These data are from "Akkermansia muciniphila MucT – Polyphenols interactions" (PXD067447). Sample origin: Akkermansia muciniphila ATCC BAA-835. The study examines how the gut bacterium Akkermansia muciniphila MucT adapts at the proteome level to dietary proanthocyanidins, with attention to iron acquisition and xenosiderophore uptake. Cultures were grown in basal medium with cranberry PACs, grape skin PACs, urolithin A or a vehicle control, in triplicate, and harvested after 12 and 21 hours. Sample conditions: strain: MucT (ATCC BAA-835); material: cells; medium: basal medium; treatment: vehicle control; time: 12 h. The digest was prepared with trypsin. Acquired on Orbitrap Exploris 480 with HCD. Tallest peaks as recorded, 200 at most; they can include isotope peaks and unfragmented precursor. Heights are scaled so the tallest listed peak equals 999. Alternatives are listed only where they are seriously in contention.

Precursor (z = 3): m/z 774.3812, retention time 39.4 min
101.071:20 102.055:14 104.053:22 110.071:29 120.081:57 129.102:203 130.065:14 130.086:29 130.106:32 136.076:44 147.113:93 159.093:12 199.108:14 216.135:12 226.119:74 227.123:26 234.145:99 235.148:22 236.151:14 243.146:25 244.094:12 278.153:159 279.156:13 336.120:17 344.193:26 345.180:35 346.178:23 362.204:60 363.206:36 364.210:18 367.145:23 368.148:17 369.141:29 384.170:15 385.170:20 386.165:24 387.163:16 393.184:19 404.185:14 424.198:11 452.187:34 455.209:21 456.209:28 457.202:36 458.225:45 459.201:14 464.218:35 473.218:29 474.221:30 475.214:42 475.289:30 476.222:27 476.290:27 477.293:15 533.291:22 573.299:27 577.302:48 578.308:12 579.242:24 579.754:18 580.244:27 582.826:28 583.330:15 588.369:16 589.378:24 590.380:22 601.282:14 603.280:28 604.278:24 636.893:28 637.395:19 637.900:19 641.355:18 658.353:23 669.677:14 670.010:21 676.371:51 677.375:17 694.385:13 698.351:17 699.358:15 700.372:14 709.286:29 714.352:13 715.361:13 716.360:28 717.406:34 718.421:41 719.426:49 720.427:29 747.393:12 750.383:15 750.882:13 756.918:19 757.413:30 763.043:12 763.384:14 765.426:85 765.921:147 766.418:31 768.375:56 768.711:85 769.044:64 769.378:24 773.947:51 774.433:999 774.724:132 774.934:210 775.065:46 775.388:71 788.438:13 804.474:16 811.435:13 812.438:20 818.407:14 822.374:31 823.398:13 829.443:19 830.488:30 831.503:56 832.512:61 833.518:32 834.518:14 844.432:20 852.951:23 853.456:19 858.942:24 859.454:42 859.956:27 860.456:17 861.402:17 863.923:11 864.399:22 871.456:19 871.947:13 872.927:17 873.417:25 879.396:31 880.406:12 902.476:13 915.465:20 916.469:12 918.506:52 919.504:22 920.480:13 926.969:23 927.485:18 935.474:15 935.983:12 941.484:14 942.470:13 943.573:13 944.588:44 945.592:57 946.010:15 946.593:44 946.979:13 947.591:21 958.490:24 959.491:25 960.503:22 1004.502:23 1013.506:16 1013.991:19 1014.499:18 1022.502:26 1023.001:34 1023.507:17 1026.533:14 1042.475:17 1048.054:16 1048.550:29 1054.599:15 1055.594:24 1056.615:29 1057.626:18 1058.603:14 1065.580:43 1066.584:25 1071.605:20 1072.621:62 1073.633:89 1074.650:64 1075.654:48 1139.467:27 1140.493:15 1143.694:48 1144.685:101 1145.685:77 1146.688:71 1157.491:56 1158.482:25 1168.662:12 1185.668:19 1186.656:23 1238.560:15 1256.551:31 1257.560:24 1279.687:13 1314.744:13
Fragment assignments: y1+ +K = 147.113 | y2+ +M = 278.153 | y3+ +D = 393.184 | y4+ +A = 464.218 | y5+ +I = 577.302 | y6+ +V = 676.371 | y7+ +K = 804.474 | y8+ +N = 918.506 | y9+ +F = 1065.580 | y9++ = 533.291 | y10++ +V = 582.826 | y11+ +D = 1279.687 | y13++ +GY = 750.383 | y15++ +EL = 871.456 | y16++ +Q = 935.474 | b2+ +EN = 244.094 | b4+ +AH = 452.187 | b5+ +Q = 580.244 | b6+ +E = 709.286 | b7+ +L = 822.374 | b8+ +G = 879.396 | b9+ +Y = 1042.475 | b10+ +D = 1157.491 | b10++ = 579.242 | b11+ +V = 1256.551 | b14++ +FNK = 823.398 | b15++ +V = 872.927 | b18++ +IAD = 1022.502 | y1-H2O+ = 129.102 | y1-NH3+ = 130.086 | y6-H2O+ = 658.353 | y9-NH3+ = 1048.550 | y16-NH3++ = 926.969 | b10-H2O+ = 1139.467 | b11-H2O+ = 1238.560 | b15-H2O++ = 863.923 | b15-NH3++ = 864.399 | b18-H2O++ = 1013.506 | b18-NH3++ = 1013.991 | a1+ = 102.055 | precursor-H2O+++ = 768.375 | internal GYD = 336.120 | Q immonium = 101.071 | M immonium = 104.053 | H immonium = 110.071 | F immonium = 120.081 | Y immonium = 136.076 | y1-H2O+ 13C = 130.106 | y2+ 13C = 279.156 | y5+ 13C = 578.308 | y10++ 13C = 583.330 | y6+ 13C = 677.375 | y13++ 13C = 750.882 | precursor-H2O+++ 13C = 768.711 | precursor-H2O+++ 13C2 = 769.044 | precursor-H2O+++ 13C3 = 769.378 | b8+ 13C = 880.406 | y8+ 13C = 919.504 | y16++ 13C = 935.983 | b18-NH3++ 13C = 1014.499 | b18++ 13C = 1023.001 | b18++ 13C2 = 1023.507 | y9+ 13C = 1066.584 | b11+ 13C = 1257.560
ID: ENAHQELGYDVFNKVIADMK [99%]
Formula: C102H157N27O33S; Calculated monoisotopic mass: 2320.1158 Da; Intensity explained: 29%; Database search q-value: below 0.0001; Measured neutral mass: 2320.122 Da